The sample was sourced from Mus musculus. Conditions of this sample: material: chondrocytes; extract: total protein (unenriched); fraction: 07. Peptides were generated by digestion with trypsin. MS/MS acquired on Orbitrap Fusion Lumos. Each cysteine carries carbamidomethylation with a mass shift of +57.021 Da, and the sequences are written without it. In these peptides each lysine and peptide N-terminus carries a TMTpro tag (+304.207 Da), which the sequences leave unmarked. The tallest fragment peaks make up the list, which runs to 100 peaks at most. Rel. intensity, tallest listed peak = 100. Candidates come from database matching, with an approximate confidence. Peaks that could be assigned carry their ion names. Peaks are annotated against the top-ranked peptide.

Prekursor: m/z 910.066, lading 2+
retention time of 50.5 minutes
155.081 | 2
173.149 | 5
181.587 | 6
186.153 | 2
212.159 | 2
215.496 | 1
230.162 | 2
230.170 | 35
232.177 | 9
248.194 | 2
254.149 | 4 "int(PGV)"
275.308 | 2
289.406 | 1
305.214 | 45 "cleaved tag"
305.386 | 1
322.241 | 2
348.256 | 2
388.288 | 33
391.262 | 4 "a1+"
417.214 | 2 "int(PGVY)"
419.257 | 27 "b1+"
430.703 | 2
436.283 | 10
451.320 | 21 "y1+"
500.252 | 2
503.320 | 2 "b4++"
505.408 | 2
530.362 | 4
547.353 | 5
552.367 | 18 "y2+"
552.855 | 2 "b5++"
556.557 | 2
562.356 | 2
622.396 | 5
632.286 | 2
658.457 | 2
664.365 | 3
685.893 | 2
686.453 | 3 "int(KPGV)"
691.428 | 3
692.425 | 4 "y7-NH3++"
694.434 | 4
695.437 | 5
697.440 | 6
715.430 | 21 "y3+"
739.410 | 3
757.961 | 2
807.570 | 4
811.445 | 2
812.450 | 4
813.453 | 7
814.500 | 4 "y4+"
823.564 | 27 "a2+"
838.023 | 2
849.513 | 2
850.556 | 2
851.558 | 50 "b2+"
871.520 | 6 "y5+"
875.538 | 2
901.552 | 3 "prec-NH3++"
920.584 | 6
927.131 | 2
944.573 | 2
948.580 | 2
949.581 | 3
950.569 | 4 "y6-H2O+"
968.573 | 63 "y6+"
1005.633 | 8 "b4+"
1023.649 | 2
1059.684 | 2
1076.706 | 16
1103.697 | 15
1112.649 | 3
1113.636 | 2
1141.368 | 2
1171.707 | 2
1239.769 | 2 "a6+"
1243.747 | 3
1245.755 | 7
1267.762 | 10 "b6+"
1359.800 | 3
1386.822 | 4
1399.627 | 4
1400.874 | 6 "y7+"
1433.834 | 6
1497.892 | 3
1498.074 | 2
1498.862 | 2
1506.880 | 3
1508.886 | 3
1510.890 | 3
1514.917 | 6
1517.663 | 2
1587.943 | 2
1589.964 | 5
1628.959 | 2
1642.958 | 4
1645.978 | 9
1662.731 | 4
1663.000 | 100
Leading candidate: NKPGVYTK (confidence 0.99)
Modifications: only the fixed ones
Molecular formula: C65[13C]21H142N14[15N]6O21
Calculated monoisotopic mass: 1818.1185 Da
Bond coverage: 7 of 7
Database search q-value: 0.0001
Residues whose order the peaks leave open: none